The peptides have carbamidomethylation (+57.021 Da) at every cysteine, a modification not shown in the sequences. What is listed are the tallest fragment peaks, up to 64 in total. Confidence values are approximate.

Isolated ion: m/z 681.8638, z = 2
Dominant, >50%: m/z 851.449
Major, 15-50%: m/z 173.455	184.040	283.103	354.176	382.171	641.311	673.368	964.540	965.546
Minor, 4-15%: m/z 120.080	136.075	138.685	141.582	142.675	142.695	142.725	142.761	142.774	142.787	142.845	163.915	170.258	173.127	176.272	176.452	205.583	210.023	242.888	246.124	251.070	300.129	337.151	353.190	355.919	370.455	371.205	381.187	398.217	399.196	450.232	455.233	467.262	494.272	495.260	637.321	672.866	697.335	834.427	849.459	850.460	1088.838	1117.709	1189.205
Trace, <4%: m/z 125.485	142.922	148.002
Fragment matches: b3-NH3 at 283.103; b3 at 300.129; a4 at 371.205; b4-H2O at 381.187; b4-NH3 at 382.171; y3 at 398.217; b4 at 399.196; y4 at 455.233; b5-H2O at 494.272; b5-NH3 at 495.260; y5 at 641.311; p-H2O 2+ at 672.866; y7-NH3 at 834.427; y7 at 851.449; y8 at 964.540; y8 isotope at 965.546
Call: QGNVLPLWGNEK[Label:13C(6)15N(2)] 99%
PTMs: a heavy SILAC label on K12 | Elemental formula: C55[13C]6H95N15[15N]2O18 | Error: -3.9 ppm | Backbone bonds with an ion: 6 of 11 | Organism: Homo sapiens | Precursor neutral mass: 1361.713 Da | Residues whose order the peaks leave open: Q1-N3, P6-L7, N10-K12

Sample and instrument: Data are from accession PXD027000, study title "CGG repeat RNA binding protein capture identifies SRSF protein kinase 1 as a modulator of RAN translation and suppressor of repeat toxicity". The sample was prepared from Homo sapiens. The sample: strain: HEK293T; material: cells; extract: FLAG pull-down of PP7-tagged RNA. The protease used was trypsin. The fragmentation method was HCD, and the measurements were made on Orbitrap Fusion.